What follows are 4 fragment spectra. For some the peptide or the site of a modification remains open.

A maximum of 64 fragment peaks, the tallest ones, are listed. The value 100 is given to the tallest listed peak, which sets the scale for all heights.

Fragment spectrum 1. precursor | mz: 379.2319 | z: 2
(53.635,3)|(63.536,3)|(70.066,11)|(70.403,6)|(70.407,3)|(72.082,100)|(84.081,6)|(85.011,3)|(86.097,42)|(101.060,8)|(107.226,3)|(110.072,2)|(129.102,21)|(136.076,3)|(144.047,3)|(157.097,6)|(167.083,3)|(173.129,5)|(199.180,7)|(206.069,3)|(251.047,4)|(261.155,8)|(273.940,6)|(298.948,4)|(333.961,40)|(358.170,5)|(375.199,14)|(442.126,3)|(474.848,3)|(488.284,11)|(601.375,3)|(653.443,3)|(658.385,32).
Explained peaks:
y2 +NK: 261.155
y3 +N: 375.199
y4 +I: 488.284
y5 +L: 601.375
y6 +G: 658.385
b2 +VG: 157.097
y3-17: 358.170
a2: 129.102
immonium V: 72.082
immonium K-17: 84.081
immonium L/I: 86.097
Proposed sequence: VGLINNK
ID confidence: 0.90
Calculated monoisotopic mass: 756.4494 Da
Intensity explained: 66%
Bond coverage: 5 of 6
Precursor neutral mass: 756.449 Da
Order not shown by the fragments: N6-K7

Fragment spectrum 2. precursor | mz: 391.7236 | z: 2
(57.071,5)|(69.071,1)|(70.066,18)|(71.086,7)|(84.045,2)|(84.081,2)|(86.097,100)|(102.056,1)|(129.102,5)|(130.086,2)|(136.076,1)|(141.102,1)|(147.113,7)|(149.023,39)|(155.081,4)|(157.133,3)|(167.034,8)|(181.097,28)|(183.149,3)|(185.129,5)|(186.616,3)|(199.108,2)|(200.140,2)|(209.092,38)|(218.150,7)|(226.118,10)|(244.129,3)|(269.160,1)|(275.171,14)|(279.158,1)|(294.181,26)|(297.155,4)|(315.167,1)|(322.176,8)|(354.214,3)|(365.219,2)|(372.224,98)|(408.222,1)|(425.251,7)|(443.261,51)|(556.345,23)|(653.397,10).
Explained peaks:
y1 +K: 147.113
y2 +A: 218.150
y3 +G: 275.171
y4 +P: 372.224
y4^2: 186.616
y5 +A: 443.261
y6 +I: 556.345
y7 +P: 653.397
y1-18: 129.102
y1-17: 130.086
y2-18: 200.140
y4-18: 354.214
b2-18: 209.092
b3-18: 322.176
a1: 102.056
a2: 199.108
int. PG: 155.081
int. IA-28: 157.133
int. IA: 185.129
int. APG: 226.118
int. APGA: 297.155
immonium P: 70.066
immonium E-18: 84.045
immonium K-17: 84.081
immonium L/I: 86.097
Proposed sequence: EPIAPGAK
ID confidence: 0.99
Calculated monoisotopic mass: 781.4334 Da
Intensity explained: 76%
Bond coverage: 7 of 7
Precursor neutral mass: 781.433 Da
Order not shown by the fragments: none

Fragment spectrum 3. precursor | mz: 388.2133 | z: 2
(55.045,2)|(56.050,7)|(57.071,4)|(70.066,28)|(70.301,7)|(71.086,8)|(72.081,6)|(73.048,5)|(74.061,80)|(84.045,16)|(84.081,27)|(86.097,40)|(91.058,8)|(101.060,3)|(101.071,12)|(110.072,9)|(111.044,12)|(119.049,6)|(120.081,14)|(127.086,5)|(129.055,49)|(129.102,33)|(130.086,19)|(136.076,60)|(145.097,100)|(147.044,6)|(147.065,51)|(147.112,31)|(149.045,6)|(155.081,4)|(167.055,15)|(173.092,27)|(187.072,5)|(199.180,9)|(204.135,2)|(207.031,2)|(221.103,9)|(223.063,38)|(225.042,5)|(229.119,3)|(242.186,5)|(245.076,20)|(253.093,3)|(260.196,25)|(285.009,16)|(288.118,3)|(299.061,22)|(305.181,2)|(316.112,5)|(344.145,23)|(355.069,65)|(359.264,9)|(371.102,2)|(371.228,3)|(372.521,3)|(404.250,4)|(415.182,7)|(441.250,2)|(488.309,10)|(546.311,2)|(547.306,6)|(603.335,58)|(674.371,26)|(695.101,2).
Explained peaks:
y1 +K: 147.112
y2 +L: 260.196
y3 +V: 359.264
y4 +E: 488.309
y5 +D: 603.335
y6 +A: 674.371
b2 +TA: 173.092
b3 +D: 288.118
y1-18: 129.102
y1-17: 130.086
y2-18: 242.186
b2-18: 155.081
a1: 74.061
a2: 145.097
int. ADE: 316.112
int. DEV: 344.145
int. ADEV: 415.182
immonium V: 72.081
immonium E-18: 84.045
immonium K-17: 84.081
immonium L/I: 86.097
Proposed sequence: TADEVLK
ID confidence: 0.95
Calculated monoisotopic mass: 774.4123 Da
Intensity explained: 51%
Bond coverage: 6 of 6
Precursor neutral mass: 774.412 Da
Order not shown by the fragments: none

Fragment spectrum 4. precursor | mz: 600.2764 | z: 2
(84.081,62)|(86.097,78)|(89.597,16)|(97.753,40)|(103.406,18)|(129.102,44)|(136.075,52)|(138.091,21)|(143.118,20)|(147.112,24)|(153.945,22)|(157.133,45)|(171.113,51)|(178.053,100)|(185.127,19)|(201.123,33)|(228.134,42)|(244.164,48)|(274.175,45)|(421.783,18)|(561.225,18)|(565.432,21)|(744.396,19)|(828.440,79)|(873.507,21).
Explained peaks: no assignments
Proposed sequence: no peptide assigned
Precursor neutral mass: 1198.538 Da

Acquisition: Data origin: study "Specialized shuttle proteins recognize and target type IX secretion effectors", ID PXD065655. Species sampled: Flavobacterium johnsoniae. Protein digestion was performed with trypsin. Instrument | Q Exactive Plus. Charge deconvolution was applied to those fragments whose charge was readable.